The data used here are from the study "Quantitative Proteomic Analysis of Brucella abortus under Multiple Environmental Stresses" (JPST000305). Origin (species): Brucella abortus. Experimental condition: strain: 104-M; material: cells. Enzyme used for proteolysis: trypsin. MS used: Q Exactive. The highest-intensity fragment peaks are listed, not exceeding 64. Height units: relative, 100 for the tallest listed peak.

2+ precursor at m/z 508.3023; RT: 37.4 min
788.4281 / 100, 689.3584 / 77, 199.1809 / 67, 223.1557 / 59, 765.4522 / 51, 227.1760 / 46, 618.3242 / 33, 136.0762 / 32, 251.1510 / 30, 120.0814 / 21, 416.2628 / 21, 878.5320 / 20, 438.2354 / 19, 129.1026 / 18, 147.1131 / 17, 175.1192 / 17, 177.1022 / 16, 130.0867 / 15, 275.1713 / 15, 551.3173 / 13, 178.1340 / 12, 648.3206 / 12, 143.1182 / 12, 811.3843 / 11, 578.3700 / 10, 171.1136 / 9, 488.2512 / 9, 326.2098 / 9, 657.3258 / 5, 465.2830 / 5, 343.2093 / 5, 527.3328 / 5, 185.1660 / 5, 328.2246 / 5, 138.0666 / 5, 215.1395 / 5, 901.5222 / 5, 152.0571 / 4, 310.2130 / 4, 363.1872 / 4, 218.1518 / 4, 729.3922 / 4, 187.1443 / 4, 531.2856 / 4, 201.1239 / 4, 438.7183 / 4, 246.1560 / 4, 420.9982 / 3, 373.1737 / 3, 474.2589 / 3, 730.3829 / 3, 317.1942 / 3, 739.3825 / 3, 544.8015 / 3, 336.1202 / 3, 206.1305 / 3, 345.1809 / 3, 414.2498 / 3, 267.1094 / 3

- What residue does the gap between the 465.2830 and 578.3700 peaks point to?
  The gap comes to 113.0870. The residue that fits is leucine or isoleucine (L/I), residue mass 113.0841.

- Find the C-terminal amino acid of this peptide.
  That is lysine (K).

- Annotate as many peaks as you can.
  129.1026 y1-H2O
130.0867 y1-NH3
136.0762 Y immonium
147.1131 y1
201.1239 y2-NH3
218.1518 y2
223.1557 a2
251.1510 b2
275.1713 y3
310.2130 internal-ITL-H2O
328.2246 internal-ITL
438.2354 y4
465.2830 b4
551.3173 y5
578.3700 b5
765.4522 y7
878.5320 y8

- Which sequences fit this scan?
  #1 HITLLYGAK (prob. 99%)
Likely interfering peptide: LLVASDVAAR (2+, m/z 507.80): y1 175.1192, b2 227.1760, y2 246.1560, y3 317.1942, y4 416.2628, y5 531.2856, y6 618.3242, y7 689.3584, y8 788.4281